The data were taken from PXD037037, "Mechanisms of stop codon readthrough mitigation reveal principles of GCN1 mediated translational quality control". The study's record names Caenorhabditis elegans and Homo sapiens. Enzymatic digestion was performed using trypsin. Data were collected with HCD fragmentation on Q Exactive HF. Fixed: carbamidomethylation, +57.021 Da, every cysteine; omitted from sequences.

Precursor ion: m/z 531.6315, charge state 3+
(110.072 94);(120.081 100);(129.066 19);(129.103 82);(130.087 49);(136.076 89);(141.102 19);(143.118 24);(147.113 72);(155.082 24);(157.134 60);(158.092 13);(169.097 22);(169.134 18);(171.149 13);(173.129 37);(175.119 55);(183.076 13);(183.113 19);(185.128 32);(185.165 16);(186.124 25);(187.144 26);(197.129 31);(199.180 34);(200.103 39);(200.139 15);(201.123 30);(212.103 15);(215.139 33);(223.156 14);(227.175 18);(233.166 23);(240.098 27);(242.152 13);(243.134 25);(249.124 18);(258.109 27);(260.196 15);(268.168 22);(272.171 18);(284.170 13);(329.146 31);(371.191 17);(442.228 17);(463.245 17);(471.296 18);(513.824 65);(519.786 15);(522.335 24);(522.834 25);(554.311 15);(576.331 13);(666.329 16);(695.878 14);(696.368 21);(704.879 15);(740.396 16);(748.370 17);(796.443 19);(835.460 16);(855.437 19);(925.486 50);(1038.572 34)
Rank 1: IAQELIEELNRHK (99%)
Mods: none | Molecular formula: C69H117N21O22 | Monoisotopic mass: 1591.8682 Da | Backbone bonds with an ion: 9 of 12 | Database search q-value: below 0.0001 | Protein: MYOsin heavy chain structural genes (myo-5, Q21000)
Ions assigned: 110.07 (immonium H) | 129.10 (y1-H2O) | 130.09 (y1-NH3) | 147.11 (y1) | 157.13 (a2) | 185.13 (b2) | 284.17 (y2) | 329.15 (int AQE) | 371.19 (int QEL) | 442.23 (b4) | 463.25 (y7^2+) | 519.79 (y8^2+) | 554.31 (y4) | 576.33 (y9^2+) | 695.88 (y11-H2O^2+) | 696.37 (y11-NH3^2+) | 704.88 (y11^2+) | 740.40 (y12^2+) | 796.44 (y6) | 925.49 (y7) | 1038.57 (y8)